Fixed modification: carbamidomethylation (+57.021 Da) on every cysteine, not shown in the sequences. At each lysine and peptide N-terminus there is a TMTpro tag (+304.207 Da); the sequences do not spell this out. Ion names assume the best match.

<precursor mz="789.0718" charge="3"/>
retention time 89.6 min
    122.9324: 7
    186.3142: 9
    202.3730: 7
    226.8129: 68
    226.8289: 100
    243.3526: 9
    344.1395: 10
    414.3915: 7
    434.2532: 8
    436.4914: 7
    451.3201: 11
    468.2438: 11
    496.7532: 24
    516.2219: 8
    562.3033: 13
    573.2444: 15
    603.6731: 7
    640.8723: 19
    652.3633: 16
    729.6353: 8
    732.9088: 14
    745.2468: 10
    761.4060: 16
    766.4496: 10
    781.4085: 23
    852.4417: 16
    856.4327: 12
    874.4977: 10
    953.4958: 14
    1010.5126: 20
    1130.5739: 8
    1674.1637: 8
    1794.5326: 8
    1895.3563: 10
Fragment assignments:
344.1395,y3
434.2532,b1
516.2219,y5
573.2444,y6
652.3633,b3
781.4085,b4
852.4417,b5
856.4327,y9
953.4958,b6
1010.5126,b7
Likeliest peptide: EFAEATGIDSLAVAIGTAHGM
Certainty: 99%
Formula: C97[13C]7H166N24[15N]2O34S
Error: -0.9 ppm
Measured neutral mass: 2364.194 Da
Peptide ends: one end was not made by the enzyme

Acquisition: Digestion protease: trypsin. These spectra were measured on Orbitrap Fusion Lumos.